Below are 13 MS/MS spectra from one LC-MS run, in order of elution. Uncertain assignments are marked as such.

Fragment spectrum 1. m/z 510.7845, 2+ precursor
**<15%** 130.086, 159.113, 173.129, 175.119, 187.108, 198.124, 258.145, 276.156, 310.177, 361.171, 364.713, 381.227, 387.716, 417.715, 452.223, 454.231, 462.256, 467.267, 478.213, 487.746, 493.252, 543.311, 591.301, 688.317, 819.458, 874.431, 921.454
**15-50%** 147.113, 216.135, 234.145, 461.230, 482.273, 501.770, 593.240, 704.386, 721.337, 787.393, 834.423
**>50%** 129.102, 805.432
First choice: SKTIESVEK
Confidence in the match: 99%
Alternatives: none close
Modified residues: none; Calculated mass: 1019.5499 Da; Backbone bonds with an ion: 7 of 8; Protein: Conserved hypothetical archaeal protein (MMP0629, Q6LZJ8); Organism: Methanococcus maripaludis; Observed mass: 1019.554 Da; Residues whose order the peaks leave open: S6-V7
What each peak is: y1-H2O at 129.102, y1-NH3 at 130.086, y1 at 147.113, b2-H2O at 198.124, b2 at 216.135, y2-H2O at 258.145, y2 at 276.156, y4 at 462.256, y8++ at 467.267, y5 at 591.301, y6 at 704.386, y7 at 805.432

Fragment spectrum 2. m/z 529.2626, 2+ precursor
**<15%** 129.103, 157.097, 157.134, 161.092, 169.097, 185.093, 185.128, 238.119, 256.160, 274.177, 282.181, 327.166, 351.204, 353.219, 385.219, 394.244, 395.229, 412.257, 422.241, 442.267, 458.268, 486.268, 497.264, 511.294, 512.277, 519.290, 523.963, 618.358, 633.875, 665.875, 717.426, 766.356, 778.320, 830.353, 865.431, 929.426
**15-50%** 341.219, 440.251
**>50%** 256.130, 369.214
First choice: KVVDYM[Oxidation]MR
Confidence in the match: 55%
Alternatives: KVVDYMM[Oxidation]R, 35%
Localization is not certain.
Protein: Histidinol-phosphate aminotransferase (hisC, P61003); Organism: Methanococcus maripaludis; Observed mass: 1056.511 Da
What each peak is for the leading candidate: b4 at 442.267, prec-CH4SO++ at 497.264, y6-CH4SO at 766.356, y6 at 830.353, y7 at 929.426

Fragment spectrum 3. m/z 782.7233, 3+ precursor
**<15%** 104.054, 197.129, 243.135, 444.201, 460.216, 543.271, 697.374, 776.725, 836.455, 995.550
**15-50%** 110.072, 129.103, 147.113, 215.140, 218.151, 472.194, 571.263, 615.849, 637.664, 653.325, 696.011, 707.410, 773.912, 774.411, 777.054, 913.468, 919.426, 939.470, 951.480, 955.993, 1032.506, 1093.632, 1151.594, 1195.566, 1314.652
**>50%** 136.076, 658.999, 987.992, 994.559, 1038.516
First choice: MSSSKPETAIYLSDEPTKSFK
Confidence in the match: 90%
Alternatives: none close
Modified residues: none; Calculated mass: 2345.1461 Da; Backbone bonds with an ion: 9 of 20; Protein: Tryptophan--tRNA ligase (trpS, Q6LWW2); Organism: Methanococcus maripaludis; Observed mass: 2345.148 Da; Residues whose order the peaks leave open: M1-K5, P6-A9, P16-F20
What each peak is: immonium M at 104.054, y1-H2O at 129.103, immonium Y at 136.076, y1 at 147.113, b9++ at 460.216, y6 at 707.410, prec-H2O+++ at 776.725, prec-NH3+++ at 777.054, y7 at 836.455, y16++ at 913.468, b9 at 919.426, y8 at 951.480, b10 at 1032.506, y9 at 1038.516, y10 at 1151.594, b11 at 1195.566, y11 at 1314.652
Further peaks fit a co-eluting peptide: GNYHVTLQASYIAK [z=2] - y2 at 218.151, b4 at 472.194, b5 at 571.263, y9 at 994.559, y10 at 1093.632

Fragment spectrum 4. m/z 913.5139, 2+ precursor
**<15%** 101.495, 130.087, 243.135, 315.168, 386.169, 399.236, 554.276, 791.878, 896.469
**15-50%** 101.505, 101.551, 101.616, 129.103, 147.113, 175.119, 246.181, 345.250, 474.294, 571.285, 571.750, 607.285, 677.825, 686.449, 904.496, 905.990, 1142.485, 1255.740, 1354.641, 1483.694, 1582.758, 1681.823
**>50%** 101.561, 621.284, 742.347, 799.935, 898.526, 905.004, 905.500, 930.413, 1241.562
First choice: RLEGDLQIEEVGAKLR
Confidence in the match: 60%
Alternatives: none of these, 40%
Observed mass: 1825.013 Da
What each peak is: y1 at 175.119, b3 at 399.236, b5 at 571.285, prec-H2O++ at 904.496, prec-NH3++ at 905.004, prec-NH3++ 13C at 905.500, y11 at 1255.740
Further peaks fit a co-eluting peptide: NDGVAMRADPDVIEVVK [z=2] - y1 at 147.113, y2 at 246.181, y3 at 345.250, b4 at 386.169, y4 at 474.294, y6 at 686.449, y8 at 898.526, b9 at 930.413, b11 at 1142.485, b12 at 1241.562, b13 at 1354.641, b14 at 1483.694, b15 at 1582.758, b16 at 1681.823

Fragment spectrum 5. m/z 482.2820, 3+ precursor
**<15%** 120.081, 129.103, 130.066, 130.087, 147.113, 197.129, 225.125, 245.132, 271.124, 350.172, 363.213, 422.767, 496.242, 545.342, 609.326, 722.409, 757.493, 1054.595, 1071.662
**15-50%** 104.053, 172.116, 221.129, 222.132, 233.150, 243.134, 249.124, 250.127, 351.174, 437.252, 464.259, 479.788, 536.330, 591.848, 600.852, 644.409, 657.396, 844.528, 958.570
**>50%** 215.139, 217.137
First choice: MIEINSIVRIEK
Confidence in the match: 99%
Alternatives: none close
Modified residues: none; Calculated mass: 1443.8119 Da; Backbone bonds with an ion: 9 of 11; Protein: Replication factor A1 (MMP0122, Q6M0Z6); Organism: Methanococcus maripaludis; Observed mass: 1443.824 Da; Residues whose order the peaks leave open: R9-E11
What each peak is: immonium M at 104.053, y1-H2O at 129.103, y1-NH3 at 130.087, y1 at 147.113, int(IE-CO) at 215.139, a2 at 217.137, int(IE-H2O) at 225.125, int(IE) at 243.134, b2 at 245.132, y7++ at 422.767, y8++ at 479.788, y9++ at 536.330, y4 at 545.342, y10-H2O++ at 591.848, y10++ at 600.852, y5 at 644.409, y11++ at 657.396, y6 at 757.493, y7 at 844.528, y8 at 958.570, y9 at 1071.662

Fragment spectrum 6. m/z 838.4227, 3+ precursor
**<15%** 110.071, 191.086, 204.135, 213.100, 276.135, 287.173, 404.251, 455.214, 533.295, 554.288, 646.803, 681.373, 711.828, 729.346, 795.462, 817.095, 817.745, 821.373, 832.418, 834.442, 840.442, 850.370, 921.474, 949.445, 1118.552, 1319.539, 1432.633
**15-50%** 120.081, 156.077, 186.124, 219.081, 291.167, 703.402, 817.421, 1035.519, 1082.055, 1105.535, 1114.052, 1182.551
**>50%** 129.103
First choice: TGKPDEIVKILSEEEKDEM[Oxidation]IGH
Confidence in the match: 90%
Alternatives: none close
Modified residues: oxidation on M19; Calculated mass: 2512.2367 Da; Backbone bonds with an ion: 6 of 21; Protein: Methyl coenzyme M reductase, component A2 (atwA, Q6LZK7); Organism: Methanococcus maripaludis; Observed mass: 2512.246 Da; Residues whose order the peaks leave open: T1-K3, P4-V8, K9-I10, S12-I20
What each peak is: immonium H at 110.071, y1 at 156.077, y2 at 213.100, b3 at 287.173, int(PDEI) at 455.214, int(PDEIV) at 554.288, prec-CH4SO+++ at 817.095, prec-H2O+++ at 832.418, b8 at 840.442, y19-CH4SO++ at 1082.055, y19-NH3++ at 1105.535, y19++ at 1114.052, y11 at 1319.539, y12 at 1432.633
Further peaks fit a co-eluting peptide: SMFQM[Oxidation]NSMGLEISGK [z=2] - y2 at 204.135, b2 at 219.081, y3 at 291.167, y4 at 404.251, y5 at 533.295, y7 at 703.402, y8 at 834.442, y9 at 921.474, y10 at 1035.519, y11 at 1182.551

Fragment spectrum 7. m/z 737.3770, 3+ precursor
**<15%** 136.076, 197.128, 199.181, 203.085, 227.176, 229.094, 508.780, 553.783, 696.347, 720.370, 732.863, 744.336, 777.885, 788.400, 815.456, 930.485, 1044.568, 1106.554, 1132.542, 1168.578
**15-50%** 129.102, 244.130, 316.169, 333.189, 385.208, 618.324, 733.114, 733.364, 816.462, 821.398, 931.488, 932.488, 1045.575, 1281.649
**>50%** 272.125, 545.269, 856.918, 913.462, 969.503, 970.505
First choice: DGVILASYGVEHPVLDPDTGR
Confidence in the match: 99%
Alternatives: none close
Modified residues: none; Calculated mass: 2209.1015 Da; Backbone bonds with an ion: 10 of 20; Protein: DNA-directed RNA polymerase subunit Rpo11 (rpo11, Q6M0K9); Organism: Methanococcus maripaludis; Observed mass: 2209.109 Da; Residues whose order the peaks leave open: D1-V3, G9-E11, P13-D16, P17-D18, T19-R21
What each peak is: immonium Y at 136.076, int(PV) at 197.128, int(IL-CO) at 199.181, int(IL) at 227.176, a3 at 244.130, b3 at 272.125, y3 at 333.189, b4 at 385.208, y5 at 545.269, y10++ at 553.783, y13++ at 696.347, y14++ at 777.885, y15++ at 821.398, y16++ at 856.918, y17++ at 913.462, y9 at 969.503, y9 13C at 970.505, y10 at 1106.554

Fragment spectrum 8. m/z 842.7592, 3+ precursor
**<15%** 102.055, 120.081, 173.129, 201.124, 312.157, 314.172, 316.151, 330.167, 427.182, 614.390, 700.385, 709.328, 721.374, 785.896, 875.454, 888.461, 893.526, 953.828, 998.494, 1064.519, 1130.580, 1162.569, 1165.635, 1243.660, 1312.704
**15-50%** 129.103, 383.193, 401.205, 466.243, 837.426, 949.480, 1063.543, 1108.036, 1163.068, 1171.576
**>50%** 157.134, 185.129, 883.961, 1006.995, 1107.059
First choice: ALESIDMPVEEFSKIKQDFGSR
Confidence in the match: 99%
Alternatives: none close
Modified residues: none; Calculated mass: 2525.2472 Da; Backbone bonds with an ion: 13 of 21; Protein: Conserved hypothetical archeal protein (MMP1704, Q6LWK5); Organism: Methanococcus maripaludis; Observed mass: 2525.256 Da; Residues whose order the peaks leave open: A1-L2, P8-V9, S13-I15, Q17-D18, F19-R22
What each peak is: immonium E at 102.055, immonium F at 120.081, a2 at 157.134, int(SI-CO) at 173.129, b2 at 185.129, int(SI) at 201.124, int(LES-H2O) at 312.157, b3 at 314.172, int(SID) at 316.151, int(LES) at 330.167, b4-H2O at 383.193, b4 at 401.205, y4 at 466.243, y6 at 709.328, y12++ at 721.374, y13++ at 785.896, y7 at 837.426, y15-NH3++ at 875.454, y15++ at 883.961, y16++ at 949.480, y17++ at 1006.995, y18++ at 1063.543, y19++ at 1107.059, y20-H2O++ at 1162.569, y20-NH3++ at 1163.068, y10 at 1165.635, y20++ at 1171.576, y11 at 1312.704

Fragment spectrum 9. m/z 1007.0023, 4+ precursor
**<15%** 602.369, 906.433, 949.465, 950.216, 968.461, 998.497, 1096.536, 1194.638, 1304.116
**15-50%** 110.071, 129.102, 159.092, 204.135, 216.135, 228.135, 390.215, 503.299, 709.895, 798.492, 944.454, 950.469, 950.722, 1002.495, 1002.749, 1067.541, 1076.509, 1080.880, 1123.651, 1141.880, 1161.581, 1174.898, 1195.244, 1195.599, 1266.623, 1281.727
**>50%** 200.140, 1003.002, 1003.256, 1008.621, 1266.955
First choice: NISKDEVYFVLSGDHSTPIEEMDHSADPLPVVLWGK
Confidence in the match: 90%
Alternatives: none close
Modified residues: none; Calculated mass: 4023.9564 Da; Backbone bonds with an ion: 14 of 35; Protein: 2,3-bisphosphoglycerate-independent phosphoglycerate mutase (apgM, Q6LXB3); Organism: Methanococcus maripaludis; Observed mass: 4023.980 Da; Residues whose order the peaks leave open: N1-I2, S3-Y8, S12-D23, S25-A26, P28-L29, P30-V31, G35-K36
What each peak is: immonium H at 110.071, y1-H2O at 129.102, immonium W at 159.092, a2 at 200.140, y2 at 204.135, int(SK) at 216.135, b2 at 228.135, y3 at 390.215, y4 at 503.299, y5 at 602.369, y13++ at 709.895, y7 at 798.492, y25+++ at 906.433, b8 at 949.465, y34++++ at 950.216, y34++++ 13C at 950.469, y34++++ 13C2 at 950.722, prec-H2O++++ at 1002.495, prec-NH3++++ at 1002.749, prec-NH3++++ 13C at 1003.002, prec-NH3++++ 13C2 at 1003.256, y9 at 1008.621, b29+++ at 1076.509, b9 at 1096.536, y10 at 1123.651, b31+++ at 1141.880, b32+++ at 1174.898, b10 at 1195.599, y34+++ at 1266.623, y34+++ 13C at 1266.955, y12 at 1281.727, b23++ at 1304.116

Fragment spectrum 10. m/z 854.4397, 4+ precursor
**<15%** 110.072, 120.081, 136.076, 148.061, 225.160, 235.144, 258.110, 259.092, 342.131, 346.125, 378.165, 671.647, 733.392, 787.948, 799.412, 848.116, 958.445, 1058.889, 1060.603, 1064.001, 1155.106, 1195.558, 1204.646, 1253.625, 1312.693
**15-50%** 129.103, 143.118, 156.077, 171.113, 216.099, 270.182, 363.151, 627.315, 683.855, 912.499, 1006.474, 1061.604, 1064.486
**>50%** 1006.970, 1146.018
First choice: IMRPDVSLPDEIVISSGEIKEVSEISEVSQE
Confidence in the match: 90%
Alternatives: none close
Modified residues: none; Calculated mass: 3413.7123 Da; Backbone bonds with an ion: 10 of 30; Protein: Small ribosomal subunit protein uS3 (rps3, Q6LXE7); Organism: Methanococcus maripaludis; Observed mass: 3413.730 Da; Residues whose order the peaks leave open: I1-S7, P9-E11, I14-E21, S23-E24, I25-V28, S29-Q30
What each peak is: y1 at 148.061, y2-H2O at 258.110, y2-NH3 at 259.092, int(PDE) at 342.131, y3-NH3 at 346.125, y3 at 363.151, b11++ at 627.315, b12++ at 683.855, b13++ at 733.392, b7 at 799.412, b8 at 912.499, b21++ at 1155.106, b22++ at 1204.646, b11 at 1253.625, b24++ at 1312.693

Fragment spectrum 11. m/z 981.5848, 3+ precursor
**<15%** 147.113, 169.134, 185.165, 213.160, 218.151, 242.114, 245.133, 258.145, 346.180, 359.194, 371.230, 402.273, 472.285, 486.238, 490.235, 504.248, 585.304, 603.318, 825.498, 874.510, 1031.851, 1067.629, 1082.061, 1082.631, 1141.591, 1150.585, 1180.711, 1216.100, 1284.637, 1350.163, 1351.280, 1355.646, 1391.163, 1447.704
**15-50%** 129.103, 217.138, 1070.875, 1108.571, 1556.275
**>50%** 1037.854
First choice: LKEVADTIVIIPNDKLLEIVQNVPLR
Confidence in the match: 90%
Alternatives: none close
Modified residues: none; Calculated mass: 2941.7216 Da; Backbone bonds with an ion: 6 of 25; Protein: Cell division protein FtsZ (ftsZ, Q6LXB6); Organism: Methanococcus maripaludis; Observed mass: 2941.733 Da; Residues whose order the peaks leave open: L1-K2, V4-I11, P12-L16, E18-I19, V20-R26
What each peak is: b3 at 371.230, y7 at 825.498, y15++ at 874.510, y9 at 1067.629, y10 at 1180.711, y24++ at 1351.280

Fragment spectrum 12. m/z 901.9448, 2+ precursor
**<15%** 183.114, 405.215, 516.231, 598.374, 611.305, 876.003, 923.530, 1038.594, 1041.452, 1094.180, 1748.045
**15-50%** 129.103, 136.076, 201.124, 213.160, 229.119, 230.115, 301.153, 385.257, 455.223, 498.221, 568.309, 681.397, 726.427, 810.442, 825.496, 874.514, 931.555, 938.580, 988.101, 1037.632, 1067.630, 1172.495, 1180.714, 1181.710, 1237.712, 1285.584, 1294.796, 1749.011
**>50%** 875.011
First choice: ALYGLLMEINEMDYK
Confidence in the match: 90%
Alternatives: none close
Modified residues: none; Calculated mass: 1801.8630 Da; Backbone bonds with an ion: 4 of 14; Protein: Putative asparagine synthetase [glutamine-hydrolyzing] (asnB, Q6LYS0); Organism: Methanococcus maripaludis; Observed mass: 1801.875 Da; Residues whose order the peaks leave open: A1-G4, E8-K15
What each peak is: y1-H2O at 129.103, immonium Y at 136.076, b4 at 405.215, y8 at 1041.452, y9 at 1172.495, y10 at 1285.584
Further peaks fit a co-eluting peptide: EVADTIVIIPNDKLLEIVQNVPLR [z=3] - b2 at 229.119, y3 at 385.257, b5 at 516.231, y6 at 726.427, y7 at 825.496, y8 at 938.580

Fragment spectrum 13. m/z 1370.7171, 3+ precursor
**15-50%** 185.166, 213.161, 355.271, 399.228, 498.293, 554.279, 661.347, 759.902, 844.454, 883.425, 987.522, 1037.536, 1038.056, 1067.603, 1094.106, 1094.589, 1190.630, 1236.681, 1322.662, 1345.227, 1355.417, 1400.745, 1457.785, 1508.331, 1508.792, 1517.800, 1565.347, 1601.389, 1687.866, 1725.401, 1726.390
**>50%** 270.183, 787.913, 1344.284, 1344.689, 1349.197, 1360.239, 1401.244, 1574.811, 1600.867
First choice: VLGLDYSYANTLLSENGILTGEVIGPVMSETAKGDILEK
Confidence in the match: 90%
Alternatives: none close
Modified residues: none; Calculated mass: 4109.1130 Da; Backbone bonds with an ion: 10 of 38; Protein: phosphoserine phosphatase (serB, Q6LZT2); Organism: Methanococcus maripaludis; Observed mass: 4109.129 Da; Residues whose order the peaks leave open: V1-L2, L4-D5, S7-L12, L13-L19, T20-V23, P26-M28, S29-K39
What each peak is: a2 at 185.166, b2 at 213.161, b3 at 270.183, int(LGLD) at 399.228, b5 at 498.293, y15++ at 787.913, y16++ at 844.454, y20++ at 1037.536, y11 at 1190.630, y27++ at 1400.745, y27++ 13C at 1401.244, y14 at 1517.800, y15 at 1574.811, y33++ at 1725.401

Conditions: Species in the dataset: Nitratidesulfovibrio vulgaris str. Hildenborough and Methanococcus maripaludis S2. Experimental condition: treatment: monoculture; material: whole cells; medium: CCMA medium, anaerobic, 37 °C; time: stationary phase. Proteins were cut into peptides with trypsin. These are HCD spectra acquired on Orbitrap Exploris 480.